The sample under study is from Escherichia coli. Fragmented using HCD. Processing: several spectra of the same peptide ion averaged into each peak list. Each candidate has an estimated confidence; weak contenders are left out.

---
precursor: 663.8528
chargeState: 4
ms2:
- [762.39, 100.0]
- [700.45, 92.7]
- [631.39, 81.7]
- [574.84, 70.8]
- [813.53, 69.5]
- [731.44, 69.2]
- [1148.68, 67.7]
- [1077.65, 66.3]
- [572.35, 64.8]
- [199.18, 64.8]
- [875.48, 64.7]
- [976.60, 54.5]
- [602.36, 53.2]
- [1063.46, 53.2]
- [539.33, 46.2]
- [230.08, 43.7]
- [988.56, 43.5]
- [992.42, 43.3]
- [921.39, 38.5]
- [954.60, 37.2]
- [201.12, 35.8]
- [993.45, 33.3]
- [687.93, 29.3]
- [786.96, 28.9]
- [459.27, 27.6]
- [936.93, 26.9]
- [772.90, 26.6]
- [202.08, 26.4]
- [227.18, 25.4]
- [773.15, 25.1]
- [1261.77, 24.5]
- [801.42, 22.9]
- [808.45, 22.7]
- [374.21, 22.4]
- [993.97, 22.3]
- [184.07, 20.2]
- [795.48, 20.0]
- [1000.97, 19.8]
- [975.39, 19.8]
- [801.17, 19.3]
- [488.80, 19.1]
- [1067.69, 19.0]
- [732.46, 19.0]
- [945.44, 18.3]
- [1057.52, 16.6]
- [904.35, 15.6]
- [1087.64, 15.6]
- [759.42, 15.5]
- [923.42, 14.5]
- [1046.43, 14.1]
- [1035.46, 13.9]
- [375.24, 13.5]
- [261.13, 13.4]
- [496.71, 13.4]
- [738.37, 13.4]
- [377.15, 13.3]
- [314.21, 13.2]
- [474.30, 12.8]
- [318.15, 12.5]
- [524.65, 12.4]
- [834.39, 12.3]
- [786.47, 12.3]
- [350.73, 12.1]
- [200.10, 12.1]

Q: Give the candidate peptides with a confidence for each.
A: NDFSRWDAAQSLLATYIKLNVAR
ID confidence: 0.99

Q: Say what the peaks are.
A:
mz,ion
700.45,y6
631.39,y11^2
574.84,y10^2
813.53,y7
731.44,y13^2
1148.68,y10
1077.65,y9
572.35,y5
199.18,internal LL-CO
976.60,y8
1063.46,b9
539.33,y9^2
230.08,b2
992.42,b8
921.39,b7
201.12,internal SL
687.93,y12^2
786.96,y14-NH3^2
459.27,y4
202.08,a2
227.18,internal LL
1261.77,y11
808.45,y21^3
795.48,y14^2
975.39,b8-NH3
488.80,y8^2
904.35,b7-NH3
759.42,y20^3
1046.43,b9-NH3
1035.46,a9
496.71,b8^2
377.15,b3
314.21,internal SLL
786.47,y14-H2O^2
350.73,y6^2
200.10,internal AQ

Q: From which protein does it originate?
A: Aminopeptidase N (pepN, P04825), residues 560 to 582.

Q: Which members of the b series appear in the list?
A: b2, b3, b7, b8 and b9.